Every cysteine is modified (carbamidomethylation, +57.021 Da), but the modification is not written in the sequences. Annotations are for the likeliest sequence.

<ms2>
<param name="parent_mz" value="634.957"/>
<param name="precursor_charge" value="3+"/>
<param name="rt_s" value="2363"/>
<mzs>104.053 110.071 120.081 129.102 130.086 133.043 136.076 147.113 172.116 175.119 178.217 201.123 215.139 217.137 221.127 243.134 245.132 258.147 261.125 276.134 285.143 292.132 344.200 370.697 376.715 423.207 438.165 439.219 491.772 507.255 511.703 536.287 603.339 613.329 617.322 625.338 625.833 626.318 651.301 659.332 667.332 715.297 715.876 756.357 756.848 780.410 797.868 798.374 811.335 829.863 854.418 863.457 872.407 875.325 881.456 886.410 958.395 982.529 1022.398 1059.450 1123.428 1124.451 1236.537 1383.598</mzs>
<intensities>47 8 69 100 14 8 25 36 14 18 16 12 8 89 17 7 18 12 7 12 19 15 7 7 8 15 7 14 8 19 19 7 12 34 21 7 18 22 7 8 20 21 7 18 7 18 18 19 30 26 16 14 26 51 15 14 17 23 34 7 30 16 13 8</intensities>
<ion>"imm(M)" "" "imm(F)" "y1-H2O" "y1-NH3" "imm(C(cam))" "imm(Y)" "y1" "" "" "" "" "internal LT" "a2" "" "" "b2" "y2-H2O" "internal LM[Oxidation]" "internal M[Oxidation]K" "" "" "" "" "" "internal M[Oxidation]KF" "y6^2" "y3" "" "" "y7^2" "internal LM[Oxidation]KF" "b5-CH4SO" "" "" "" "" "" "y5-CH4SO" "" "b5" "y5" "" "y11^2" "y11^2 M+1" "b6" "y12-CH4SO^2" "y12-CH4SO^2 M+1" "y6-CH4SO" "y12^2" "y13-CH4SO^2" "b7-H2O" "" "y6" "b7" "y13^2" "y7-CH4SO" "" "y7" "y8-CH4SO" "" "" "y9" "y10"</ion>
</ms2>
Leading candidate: MLM[Oxidation]KFLTFCM[Oxidation]EYEK, good
Modified residues: oxidation on M3 and oxidation on M10
Elemental formula: C85H131N17O24S4
Theoretical neutral mass: 1901.8436 Da
Intensity explained: 70%
Backbone bonds with an ion: 11 of 13
Precursor neutral mass: 1901.849 Da

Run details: Sample details: run type: standard; material: synthetic tryptic peptide pool. MS instrument: Orbitrap Fusion ETD | fragmentation: HCD. Source: synthetic peptides.